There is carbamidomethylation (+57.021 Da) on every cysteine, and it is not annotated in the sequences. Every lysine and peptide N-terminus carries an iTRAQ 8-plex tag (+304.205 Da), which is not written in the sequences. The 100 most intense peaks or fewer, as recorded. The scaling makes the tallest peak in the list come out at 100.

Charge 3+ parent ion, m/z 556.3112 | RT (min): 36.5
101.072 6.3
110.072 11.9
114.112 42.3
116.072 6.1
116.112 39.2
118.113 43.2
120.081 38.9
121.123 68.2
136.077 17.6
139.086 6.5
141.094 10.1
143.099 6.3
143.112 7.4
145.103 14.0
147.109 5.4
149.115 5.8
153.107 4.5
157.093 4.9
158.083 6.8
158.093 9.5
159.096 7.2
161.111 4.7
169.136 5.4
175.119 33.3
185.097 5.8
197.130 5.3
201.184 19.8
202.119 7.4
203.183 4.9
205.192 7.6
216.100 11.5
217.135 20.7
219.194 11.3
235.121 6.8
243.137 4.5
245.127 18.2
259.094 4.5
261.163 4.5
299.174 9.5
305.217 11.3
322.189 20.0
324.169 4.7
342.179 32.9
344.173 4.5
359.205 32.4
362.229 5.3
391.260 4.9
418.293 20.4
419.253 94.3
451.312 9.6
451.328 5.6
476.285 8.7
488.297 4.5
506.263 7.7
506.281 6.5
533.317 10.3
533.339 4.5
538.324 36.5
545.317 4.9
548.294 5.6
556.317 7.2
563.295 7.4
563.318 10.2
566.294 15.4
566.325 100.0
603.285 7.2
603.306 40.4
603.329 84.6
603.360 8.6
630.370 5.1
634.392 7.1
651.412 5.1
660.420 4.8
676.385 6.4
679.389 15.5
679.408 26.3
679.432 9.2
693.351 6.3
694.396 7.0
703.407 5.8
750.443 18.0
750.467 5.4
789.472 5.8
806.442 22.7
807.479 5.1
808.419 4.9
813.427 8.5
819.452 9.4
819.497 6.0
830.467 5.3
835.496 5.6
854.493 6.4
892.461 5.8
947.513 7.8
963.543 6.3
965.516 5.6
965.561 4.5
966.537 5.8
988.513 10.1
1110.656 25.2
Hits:
1. NFLASQVPFPSR (99%)
Mods: only the fixed ones; Elemental formula: C70[13C]7H119N20[15N]O20; Mass error: -1.7 ppm; Explained intensity: 49%; Bond coverage: 9 of 11; Protein match: Ketoreductase domain-containing protein (HSD17B10, A0ABI7W894); Protein positions: 215-226; Taxon: Felis catus
Ion assignments: 101.072 = imm. Q, 114.112 = tag reporter, 116.112 = tag reporter, 118.113 = tag reporter, 158.093 = y1-NH3, 175.119 = y1, 197.130 = internal VP, 216.100 = internal SQ, 245.127 = y2-NH3, 261.163 = internal FL, 342.179 = y3-NH3, 359.205 = y3, 391.260 = a1, 419.253 = b1, 506.263 = y4, 538.324 = a2, 556.317 = precursor^3, 566.325 = b2, 603.329 = y5, 651.412 = a3, 679.408 = b3, 750.443 = b4, 813.427 = y7-NH3, 819.452 = b5-H2O, 830.467 = y7, 947.513 = b6-H2O, 988.513 = y9

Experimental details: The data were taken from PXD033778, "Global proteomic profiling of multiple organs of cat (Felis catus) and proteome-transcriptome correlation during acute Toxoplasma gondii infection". This one is from Felis catus. Tissue lysed in urea/thiourea, trypsin digestion, 8-plex iTRAQ labelling, SCX into 20 fractions, nanoLC on C18, TripleTOF 5600 data-dependent acquisition. The enzyme used for digestion was trypsin. The instrument was TripleTOF 5600.